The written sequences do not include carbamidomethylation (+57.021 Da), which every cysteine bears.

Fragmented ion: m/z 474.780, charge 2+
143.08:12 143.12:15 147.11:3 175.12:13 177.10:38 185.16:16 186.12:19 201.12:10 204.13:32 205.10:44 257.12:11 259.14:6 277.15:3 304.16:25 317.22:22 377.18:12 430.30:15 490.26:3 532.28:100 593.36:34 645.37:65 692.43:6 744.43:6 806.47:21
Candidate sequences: {"AANVYLIGK": 0.80, "AGQVYLLGK": 0.20}
Annotation under the best match: 143.08 b2; 147.11 y1; 186.12 y2-H2O; 204.13 y2; 257.12 b3; 317.22 y3; 377.18 int(NVY); 430.30 y4; 490.26 int(NVYL); 593.36 y5; 692.43 y6; 806.47 y7

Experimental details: Recorded for this sample: organism: Homo sapiens; material: dental calculus (ancient). The protease here was trypsin. These spectra were measured on Q Exactive HF.